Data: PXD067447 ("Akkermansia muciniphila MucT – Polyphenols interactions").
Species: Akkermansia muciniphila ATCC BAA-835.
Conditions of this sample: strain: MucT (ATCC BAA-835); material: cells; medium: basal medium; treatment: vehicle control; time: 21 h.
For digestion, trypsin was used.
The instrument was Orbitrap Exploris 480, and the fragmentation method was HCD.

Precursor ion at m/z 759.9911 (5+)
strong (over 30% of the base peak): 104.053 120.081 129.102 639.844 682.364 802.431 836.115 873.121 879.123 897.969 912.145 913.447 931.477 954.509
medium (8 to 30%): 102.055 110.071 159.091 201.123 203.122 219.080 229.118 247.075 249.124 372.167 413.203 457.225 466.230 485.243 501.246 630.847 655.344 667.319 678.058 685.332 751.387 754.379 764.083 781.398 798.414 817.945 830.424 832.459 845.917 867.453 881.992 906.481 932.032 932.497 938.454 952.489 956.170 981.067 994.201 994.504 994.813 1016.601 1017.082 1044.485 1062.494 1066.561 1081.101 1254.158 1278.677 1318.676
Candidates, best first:
* EFKNPSLDMVETDEEAVVKDLKPTKNGQTYTIR - 90%
Modifications: none
Formula: C165H267N43O57S
Theoretical neutral mass: 3794.9037 Da
Mass error: +4.1 ppm
Share of listed intensity explained: 53%
Bond coverage: 13 of 32
From protein: Uncharacterized protein (Amuc_1099, B2UR40)
Protein positions: 230-262
Neutral mass: 3794.919 Da
Residues whose order the peaks leave open: E1-D8, D20-K22, P23-K25, N26-R33
Peaks accounted for: 102.055: a1 | 104.053: imm. M | 120.081: imm. F | 201.123: int(SL) | 219.080: int(DM-CO) | 229.118: int(LD) | 247.075: int(DM) | 249.124: a2 | 413.203: int(PSLD) | 457.225: b8-H2O++ | 466.230: b8++ | 501.246: b4-H2O | 630.847: y11-H2O++ | 639.844: y11++ | 678.058: y18+++ | 685.332: b6-H2O | 764.083: y20+++ | 798.414: b7-H2O | 802.431: y21+++ | 817.945: y14++ | 836.115: y22+++ | 879.123: y23+++ | 881.992: y15++ | 912.145: y24+++ | 913.447: b8-H2O | 952.489: y8 | 981.067: y17++ | 1016.601: y18++ | 1044.485: b9-H2O | 1062.494: b9 | 1081.101: y19++ | 1278.677: y11